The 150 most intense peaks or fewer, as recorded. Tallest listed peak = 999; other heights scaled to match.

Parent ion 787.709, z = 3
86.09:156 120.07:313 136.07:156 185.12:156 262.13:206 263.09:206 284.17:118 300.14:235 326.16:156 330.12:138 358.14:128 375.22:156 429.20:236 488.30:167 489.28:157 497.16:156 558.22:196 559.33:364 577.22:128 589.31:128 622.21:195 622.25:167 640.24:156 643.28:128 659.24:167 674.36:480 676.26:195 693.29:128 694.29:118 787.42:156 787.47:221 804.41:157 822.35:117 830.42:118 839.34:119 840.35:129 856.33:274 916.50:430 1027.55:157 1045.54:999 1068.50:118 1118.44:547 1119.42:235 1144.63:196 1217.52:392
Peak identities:
375.22 → y3
488.30 → y4
916.50 → y8
1045.54 → y9
1144.63 → y10
622.25 → b5
693.29 → b6
856.33 → b7
1118.44 → b9
1217.52 → b10
1027.55 → y9-H2O
676.26 → b6-NH3
358.14 → int NNE
429.20 → int EIDA
Candidates:
1. YTNNEAYFDVVEEIDAIIDK 0.90
PTMs: none; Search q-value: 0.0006; Source protein: AP-3 complex subunit mu-1 (AP3M1, Q9Y2T2); Species: Homo sapiens; Observed mass: 2360.105 Da; Order taken from the database: Y1-E5, F8-D9, E13-A16, I18-K20

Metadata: The sample analysed here came from Homo sapiens. The sample: strain: induced pluripotent stem cell line 606A1, passage 46; material: cell lysate. The digest was prepared with trypsin. The instrument in this experiment was TripleTOF 5600.